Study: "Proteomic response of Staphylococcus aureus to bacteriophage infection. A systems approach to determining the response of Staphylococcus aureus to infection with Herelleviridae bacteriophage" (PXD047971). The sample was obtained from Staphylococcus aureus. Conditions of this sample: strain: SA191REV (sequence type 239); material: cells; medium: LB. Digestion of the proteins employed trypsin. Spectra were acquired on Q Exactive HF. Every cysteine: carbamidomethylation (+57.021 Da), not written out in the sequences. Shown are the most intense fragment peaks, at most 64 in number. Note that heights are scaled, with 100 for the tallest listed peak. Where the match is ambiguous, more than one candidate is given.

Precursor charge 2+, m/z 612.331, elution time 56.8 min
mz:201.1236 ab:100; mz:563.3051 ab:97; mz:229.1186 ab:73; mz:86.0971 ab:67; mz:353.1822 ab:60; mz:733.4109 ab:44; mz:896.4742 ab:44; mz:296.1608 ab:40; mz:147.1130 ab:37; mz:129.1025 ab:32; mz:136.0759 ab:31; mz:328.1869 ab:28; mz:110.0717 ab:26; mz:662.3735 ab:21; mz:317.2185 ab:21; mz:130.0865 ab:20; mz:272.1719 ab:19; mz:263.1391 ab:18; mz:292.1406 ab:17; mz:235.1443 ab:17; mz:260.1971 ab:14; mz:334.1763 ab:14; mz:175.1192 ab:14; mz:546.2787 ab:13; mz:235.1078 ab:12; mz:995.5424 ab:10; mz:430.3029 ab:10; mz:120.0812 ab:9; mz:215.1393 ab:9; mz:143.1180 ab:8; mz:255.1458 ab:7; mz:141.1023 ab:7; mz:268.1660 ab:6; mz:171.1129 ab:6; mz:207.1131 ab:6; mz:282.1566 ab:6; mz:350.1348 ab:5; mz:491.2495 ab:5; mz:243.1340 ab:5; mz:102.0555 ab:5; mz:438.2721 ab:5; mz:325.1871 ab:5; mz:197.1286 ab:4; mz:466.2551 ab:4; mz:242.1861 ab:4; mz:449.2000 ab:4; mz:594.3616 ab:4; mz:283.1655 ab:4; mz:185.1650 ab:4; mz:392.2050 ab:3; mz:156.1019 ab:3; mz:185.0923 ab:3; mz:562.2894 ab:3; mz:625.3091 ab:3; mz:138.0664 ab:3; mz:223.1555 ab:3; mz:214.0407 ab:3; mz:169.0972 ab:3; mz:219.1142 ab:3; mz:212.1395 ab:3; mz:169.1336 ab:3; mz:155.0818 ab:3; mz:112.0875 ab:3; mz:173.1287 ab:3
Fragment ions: 86.10 [imm. L/I], 110.07 [imm. H], 112.09 [imm. R-NH3], 136.08 [imm. Y], 143.12 [internal-AV-CO], 155.08 [internal-PG], 169.13 [internal-VP-CO], 171.11 [internal-AV], 175.12 [y1], 197.13 [internal-VP], 201.12 [a2], 207.11 [internal-YA-CO], 229.12 [b2], 235.11 [internal-YA], 235.14 [internal-VY-CO], 255.15 [y2-NH3], 263.14 [internal-VY], 268.17 [internal-AVP], 272.17 [y2], 282.16 [y5^2], 292.14 [internal-PGH], 325.19 [internal-AVPG], 328.19 [b3], 334.18 [internal-VYA], 392.21 [y3-NH3], 466.26 [y4], 491.25 [b4], 546.28 [y5-NH3], 562.29 [b5], 563.31 [y5], 662.37 [y6], 733.41 [y7], 896.47 [y8], 995.54 [y9]
Likeliest peptide: DIVYAVPGHPR
P(correct): 99%
Calculated mass: 1222.6459 Da
Share of listed intensity explained: 69%
Cleavages seen: 8 of 10
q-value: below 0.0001
Neutral mass: 1222.647 Da
Residues whose order the peaks leave open: D1-I2, G8-H9